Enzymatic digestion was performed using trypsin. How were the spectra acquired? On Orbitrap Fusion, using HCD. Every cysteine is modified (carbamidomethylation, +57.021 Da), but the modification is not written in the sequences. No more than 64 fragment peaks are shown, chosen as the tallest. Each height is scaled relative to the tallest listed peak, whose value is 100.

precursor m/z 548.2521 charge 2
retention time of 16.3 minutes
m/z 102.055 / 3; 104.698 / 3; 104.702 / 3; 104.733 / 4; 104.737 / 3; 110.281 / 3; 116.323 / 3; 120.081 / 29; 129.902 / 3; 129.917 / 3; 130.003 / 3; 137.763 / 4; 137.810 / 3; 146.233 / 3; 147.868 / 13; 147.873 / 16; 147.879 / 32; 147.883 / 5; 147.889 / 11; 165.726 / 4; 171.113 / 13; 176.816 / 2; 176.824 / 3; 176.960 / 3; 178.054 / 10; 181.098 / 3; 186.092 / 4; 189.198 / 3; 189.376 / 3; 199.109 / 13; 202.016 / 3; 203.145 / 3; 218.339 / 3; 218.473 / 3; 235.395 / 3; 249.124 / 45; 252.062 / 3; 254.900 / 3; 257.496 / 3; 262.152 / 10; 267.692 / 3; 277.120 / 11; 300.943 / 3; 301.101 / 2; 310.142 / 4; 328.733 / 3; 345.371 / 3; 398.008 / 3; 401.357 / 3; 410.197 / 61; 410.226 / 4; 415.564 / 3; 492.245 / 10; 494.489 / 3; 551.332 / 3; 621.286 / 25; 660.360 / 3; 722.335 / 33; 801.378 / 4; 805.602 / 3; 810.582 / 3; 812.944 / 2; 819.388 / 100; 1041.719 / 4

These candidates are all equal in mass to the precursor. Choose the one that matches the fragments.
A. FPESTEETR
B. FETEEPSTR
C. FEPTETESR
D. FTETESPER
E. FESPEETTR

Candidate C.

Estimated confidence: high
Annotation: Imm-E 102.055, Imm-F 120.081, PT-28 internal 171.113, PT-18 internal 181.098, PT internal 199.109, a2 249.124, y2 262.152, b2 277.120, y7^2 410.197, y4 492.245, y5 621.286, y6 722.335, y7-18 801.378, y7 819.388